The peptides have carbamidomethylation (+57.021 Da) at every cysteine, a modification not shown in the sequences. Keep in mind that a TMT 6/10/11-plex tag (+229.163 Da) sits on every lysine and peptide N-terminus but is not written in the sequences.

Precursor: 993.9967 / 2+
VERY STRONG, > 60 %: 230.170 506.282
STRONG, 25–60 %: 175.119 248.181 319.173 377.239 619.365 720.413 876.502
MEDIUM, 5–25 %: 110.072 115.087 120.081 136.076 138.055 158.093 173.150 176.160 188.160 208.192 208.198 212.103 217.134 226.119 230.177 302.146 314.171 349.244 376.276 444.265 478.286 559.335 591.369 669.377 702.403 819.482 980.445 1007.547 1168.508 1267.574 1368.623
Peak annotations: 175.119 -> y1 +R, 319.173 -> y3 +GS, 980.445 -> y10, 1168.508 -> y12 +GM, 1267.574 -> y13 +V, 1368.623 -> y14 +T, 377.239 -> b1 +F, 506.282 -> b2 +E, 619.365 -> b3 +I, 720.413 -> b4 +T, 819.482 -> b5 +V, 876.502 -> b6 +G, 1007.547 -> b7 +M, 158.093 -> y1-NH3, 302.146 -> y3-NH3, 702.403 -> b4-H2O, 349.244 -> a1, 478.286 -> a2, 591.369 -> a3, 120.081 -> imm(F), 230.170 -> tag ion
Peptide call: FEITVGMPFSSGADGSR [secure, 99%]
Mods: only the fixed ones
Formula: C84[13C]4H136N21[15N]O28S
Intensity explained: 70%
Source protein: Wolframin (WFS1, O76024)
Residues: 775-791
Species: Homo sapiens
Measured neutral mass: 1985.979 Da

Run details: The sample was sourced from Homo sapiens. Recorded for this sample: run type: fraction series; material: cells; fraction: 6. The peptides result from digestion with trypsin. Which instrument and fragmentation? Q Exactive HF and HCD.